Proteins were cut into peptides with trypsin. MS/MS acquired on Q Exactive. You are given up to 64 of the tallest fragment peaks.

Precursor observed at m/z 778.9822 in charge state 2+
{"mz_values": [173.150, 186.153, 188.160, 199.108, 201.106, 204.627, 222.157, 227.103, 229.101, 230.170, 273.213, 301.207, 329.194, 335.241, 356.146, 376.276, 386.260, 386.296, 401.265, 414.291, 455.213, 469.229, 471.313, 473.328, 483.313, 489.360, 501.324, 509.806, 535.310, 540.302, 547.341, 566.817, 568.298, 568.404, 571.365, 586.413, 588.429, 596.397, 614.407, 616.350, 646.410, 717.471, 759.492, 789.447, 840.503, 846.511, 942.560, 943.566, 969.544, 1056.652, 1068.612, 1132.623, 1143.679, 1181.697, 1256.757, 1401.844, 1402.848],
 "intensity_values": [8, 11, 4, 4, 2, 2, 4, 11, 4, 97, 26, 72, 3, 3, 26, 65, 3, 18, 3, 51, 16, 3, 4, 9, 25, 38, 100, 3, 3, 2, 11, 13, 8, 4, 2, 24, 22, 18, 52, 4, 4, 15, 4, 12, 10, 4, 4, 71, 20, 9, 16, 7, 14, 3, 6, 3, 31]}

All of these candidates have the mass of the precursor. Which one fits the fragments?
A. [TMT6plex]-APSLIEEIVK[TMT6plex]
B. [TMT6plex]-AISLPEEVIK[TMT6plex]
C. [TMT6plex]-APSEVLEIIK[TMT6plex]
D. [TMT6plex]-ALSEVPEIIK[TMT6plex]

B fits best. Match counts for b and y ions: 9 for A, 17 for B, 6 for C and 10 for D.

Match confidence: confident, 99%
What each peak is:
501.324,b3
230.170,whole tag
301.207,b1
943.566,y6
376.276,y1
614.407,b4
414.291,b2
489.360,y2
273.213,a1
356.146,internal PEE
483.313,b3-H2O
586.413,a4
588.429,y3
969.544,b7
386.296,a2
596.397,b4-H2O
455.213,internal PEEV
1068.612,b8
717.471,y4
1143.679,y8
227.103,internal PE
840.503,b6
473.328,a3
1056.652,y7
568.298,internal PEEVI
1256.757,y9
199.108,internal PE-CO
846.511,y5
1181.697,b9
469.229,internal LPEE